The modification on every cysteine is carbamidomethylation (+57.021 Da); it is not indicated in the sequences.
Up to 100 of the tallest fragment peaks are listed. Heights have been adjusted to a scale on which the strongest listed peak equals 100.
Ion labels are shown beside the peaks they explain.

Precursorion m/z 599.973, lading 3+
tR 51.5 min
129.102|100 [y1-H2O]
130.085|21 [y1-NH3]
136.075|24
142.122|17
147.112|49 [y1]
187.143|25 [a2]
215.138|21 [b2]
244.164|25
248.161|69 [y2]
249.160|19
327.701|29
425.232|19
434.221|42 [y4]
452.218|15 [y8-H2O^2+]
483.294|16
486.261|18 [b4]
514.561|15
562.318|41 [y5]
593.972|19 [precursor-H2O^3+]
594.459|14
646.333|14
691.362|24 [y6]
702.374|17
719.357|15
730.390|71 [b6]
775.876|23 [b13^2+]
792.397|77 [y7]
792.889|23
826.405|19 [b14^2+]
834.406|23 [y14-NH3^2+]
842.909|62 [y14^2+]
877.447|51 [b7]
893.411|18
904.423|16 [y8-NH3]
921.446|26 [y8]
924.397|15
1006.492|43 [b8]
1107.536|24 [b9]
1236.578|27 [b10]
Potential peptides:
  LTDRLMFETEKGETK: almost certain, 99%
PTMs: none | Formula: C77H128N20O27S | Calculated monoisotopic mass: 1796.8978 Da | Share of listed intensity explained: 76% | Bond coverage: 11 of 14 | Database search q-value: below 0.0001

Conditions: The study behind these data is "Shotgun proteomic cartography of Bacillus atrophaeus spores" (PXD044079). Organism(s): Bacillus atrophaeus ATCC 9372. Conditions of this sample: strain: ATCC 9372; material: spores; extract: SDS-PAGE single band, trypsin digest. The enzyme used for digestion was trypsin. For these measurements the instrument was Q Exactive HF.